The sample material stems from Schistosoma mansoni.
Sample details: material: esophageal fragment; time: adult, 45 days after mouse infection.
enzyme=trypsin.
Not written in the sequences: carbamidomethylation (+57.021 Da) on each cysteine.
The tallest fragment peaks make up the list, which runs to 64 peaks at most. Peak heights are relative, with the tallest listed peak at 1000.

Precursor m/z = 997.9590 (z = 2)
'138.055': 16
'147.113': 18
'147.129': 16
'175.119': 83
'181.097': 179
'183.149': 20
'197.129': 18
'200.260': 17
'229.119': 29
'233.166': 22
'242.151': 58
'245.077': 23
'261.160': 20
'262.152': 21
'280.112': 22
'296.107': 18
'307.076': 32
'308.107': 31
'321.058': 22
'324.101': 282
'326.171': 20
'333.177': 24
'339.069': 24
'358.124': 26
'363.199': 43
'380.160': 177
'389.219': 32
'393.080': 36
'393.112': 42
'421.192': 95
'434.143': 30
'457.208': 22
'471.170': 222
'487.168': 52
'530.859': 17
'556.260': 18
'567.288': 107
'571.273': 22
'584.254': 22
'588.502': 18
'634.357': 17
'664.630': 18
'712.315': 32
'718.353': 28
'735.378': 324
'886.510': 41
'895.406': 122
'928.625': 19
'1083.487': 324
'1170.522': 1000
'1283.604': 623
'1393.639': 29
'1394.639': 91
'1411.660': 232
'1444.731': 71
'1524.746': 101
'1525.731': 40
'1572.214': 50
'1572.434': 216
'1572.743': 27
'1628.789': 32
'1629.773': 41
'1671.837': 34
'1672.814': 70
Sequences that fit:
1. YCFLQLSSTCPAGFTSR [secure]
Formula: C87H131N23O27S2; Calculated monoisotopic mass: 1993.9026 Da; Precursor mass error: +0.4 ppm; Explained intensity: 72%; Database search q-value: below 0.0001; Protein: Hepatopoietin-A (A0A3Q0KP79); Species: Schistosoma mansoni
Ions assigned: y(1) = 175.119, FL-28 internal = 233.166, LQ internal = 242.151, FL internal = 261.160, y(2) = 262.152, CF-28 internal = 280.112, a(2) = 296.107, CF internal = 308.107, b(2) = 324.101, y(3) = 363.199, FLQ internal = 389.219, CFL internal = 421.192, b(3) = 471.170, a(4) = 556.260, y(5) = 567.288, b(4) = 584.254, b(5) = 712.315, y(7)-17 = 718.353, y(7) = 735.378, y(8) = 895.406, y(10) = 1083.487, y(11) = 1170.522, y(12) = 1283.604, y(13)-18 = 1393.639, y(13)-17 = 1394.639, y(13) = 1411.660, y(14) = 1524.746